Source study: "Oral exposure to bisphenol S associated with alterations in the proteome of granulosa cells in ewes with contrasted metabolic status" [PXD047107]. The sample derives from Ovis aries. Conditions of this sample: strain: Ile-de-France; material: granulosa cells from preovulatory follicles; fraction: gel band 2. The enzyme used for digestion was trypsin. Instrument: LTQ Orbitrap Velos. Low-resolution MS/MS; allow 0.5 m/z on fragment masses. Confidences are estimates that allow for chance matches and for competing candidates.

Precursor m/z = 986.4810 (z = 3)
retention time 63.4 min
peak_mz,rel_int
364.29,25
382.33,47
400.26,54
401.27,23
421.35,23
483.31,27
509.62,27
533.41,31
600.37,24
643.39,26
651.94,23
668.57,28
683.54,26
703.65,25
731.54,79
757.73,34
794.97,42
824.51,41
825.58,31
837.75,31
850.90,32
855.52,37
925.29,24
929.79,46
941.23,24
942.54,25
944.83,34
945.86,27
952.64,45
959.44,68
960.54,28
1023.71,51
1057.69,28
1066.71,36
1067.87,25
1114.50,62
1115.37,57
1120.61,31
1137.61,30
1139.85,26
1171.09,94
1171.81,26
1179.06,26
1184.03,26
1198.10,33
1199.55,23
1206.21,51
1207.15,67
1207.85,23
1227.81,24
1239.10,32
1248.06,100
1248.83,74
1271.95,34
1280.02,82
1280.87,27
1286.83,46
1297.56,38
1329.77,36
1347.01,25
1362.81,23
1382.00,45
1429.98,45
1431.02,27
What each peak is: 382.33 b4-H2O | 400.26 b4 | 533.41 y5 | 600.37 b6-H2O | 643.39 y6-H2O | 731.54 b7 | 824.51 y7 | 952.64 y8 | 1066.71 y9 | 1114.50 y19^2+ | 1137.61 y10 | 1206.21 y21^2+ | 1280.02 y22^2+ | 1362.81 b24^2+ or y12-H2O
Peptide call: GDKVM(ox)AIYEGFTVQNEANKYQLSVSK, carrying a sodium ion in place of a proton (+21.982 Da) at an undetermined site 0.40 or something else 0.60